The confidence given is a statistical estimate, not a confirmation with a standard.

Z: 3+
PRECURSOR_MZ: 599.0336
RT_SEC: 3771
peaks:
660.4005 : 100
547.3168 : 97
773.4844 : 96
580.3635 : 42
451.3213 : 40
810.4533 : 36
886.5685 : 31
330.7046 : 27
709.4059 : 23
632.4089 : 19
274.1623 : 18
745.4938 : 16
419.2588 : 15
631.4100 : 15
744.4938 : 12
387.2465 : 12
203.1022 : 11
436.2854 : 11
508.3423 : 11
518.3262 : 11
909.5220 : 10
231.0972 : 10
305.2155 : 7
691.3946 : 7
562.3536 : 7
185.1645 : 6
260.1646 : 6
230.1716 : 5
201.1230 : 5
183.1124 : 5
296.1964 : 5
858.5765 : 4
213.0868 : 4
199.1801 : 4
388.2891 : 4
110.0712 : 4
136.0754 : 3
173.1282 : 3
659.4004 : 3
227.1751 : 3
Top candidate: (tmtpro)-NQLLLVTEEK(tmtpro) [0.99]
PTMs: a TMTpro tag on the N-terminus and a TMTpro tag on K10
Precursor mass error: +2.3 ppm
From protein: MORC family CW-type zinc finger protein 3 (MORC3, Q14149)
Protein positions: 701-710
Species: Homo sapiens
Peaks accounted for: 173.1282 = int(VT-CO); 183.1124 = int(VT-H2O); 199.1801 = int(LL-CO); 201.1230 = int(VT); 203.1022 = int(TE-CO); 213.0868 = int(TE-H2O); 227.1751 = int(LL); 231.0972 = int(TE); 305.2155 = intact tag; 419.2588 = b1; 451.3213 = y1; 547.3168 = b2; 562.3536 = y2-H2O; 580.3635 = y2; 632.4089 = a3; 660.4005 = b3; 691.3946 = y3-H2O; 709.4059 = y3; 745.4938 = a4; 773.4844 = b4; 810.4533 = y4; 858.5765 = a5; 886.5685 = b5; 909.5220 = y5

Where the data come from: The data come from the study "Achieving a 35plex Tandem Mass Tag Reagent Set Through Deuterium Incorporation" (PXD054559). Organism of origin: Homo sapiens. Conditions of this sample: material: cells. Protease for the digest: trypsin. For these spectra the fragmentation method was HCD.